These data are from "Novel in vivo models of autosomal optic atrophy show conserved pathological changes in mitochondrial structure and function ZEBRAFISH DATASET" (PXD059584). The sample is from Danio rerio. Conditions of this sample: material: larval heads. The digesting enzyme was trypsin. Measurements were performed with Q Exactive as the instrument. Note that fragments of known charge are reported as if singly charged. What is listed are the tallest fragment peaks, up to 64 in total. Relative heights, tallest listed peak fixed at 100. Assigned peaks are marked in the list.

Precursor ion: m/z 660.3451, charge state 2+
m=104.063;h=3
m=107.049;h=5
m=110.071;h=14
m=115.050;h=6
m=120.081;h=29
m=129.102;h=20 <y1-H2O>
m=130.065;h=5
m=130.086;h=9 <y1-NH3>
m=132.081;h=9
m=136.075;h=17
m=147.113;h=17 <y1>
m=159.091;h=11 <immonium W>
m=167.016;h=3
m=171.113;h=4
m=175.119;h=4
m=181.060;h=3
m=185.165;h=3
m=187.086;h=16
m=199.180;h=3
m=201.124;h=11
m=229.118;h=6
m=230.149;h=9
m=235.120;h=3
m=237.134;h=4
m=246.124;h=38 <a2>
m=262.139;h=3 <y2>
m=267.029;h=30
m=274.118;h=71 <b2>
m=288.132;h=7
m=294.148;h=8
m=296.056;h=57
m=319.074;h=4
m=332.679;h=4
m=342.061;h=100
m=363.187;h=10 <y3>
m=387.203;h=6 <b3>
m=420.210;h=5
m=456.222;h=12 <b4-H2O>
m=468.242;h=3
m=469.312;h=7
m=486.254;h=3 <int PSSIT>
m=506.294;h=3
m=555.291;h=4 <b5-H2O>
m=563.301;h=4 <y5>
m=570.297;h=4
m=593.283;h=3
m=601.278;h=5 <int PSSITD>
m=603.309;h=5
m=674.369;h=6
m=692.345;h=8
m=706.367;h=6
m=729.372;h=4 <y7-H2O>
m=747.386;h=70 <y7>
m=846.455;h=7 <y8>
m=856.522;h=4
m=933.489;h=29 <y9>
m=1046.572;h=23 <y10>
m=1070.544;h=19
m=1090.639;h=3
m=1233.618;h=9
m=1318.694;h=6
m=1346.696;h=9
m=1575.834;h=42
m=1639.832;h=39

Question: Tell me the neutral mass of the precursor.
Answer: Evaluating 2 × (m/z − 1.00728) gives 1318.676 Da.

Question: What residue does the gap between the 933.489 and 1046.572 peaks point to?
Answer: Spacing 113.083 -> leucine or isoleucine (L/I), residue mass 113.084.

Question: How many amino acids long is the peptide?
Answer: 12 amino acid residues.

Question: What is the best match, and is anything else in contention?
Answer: SWLSVPSSITDK - near certain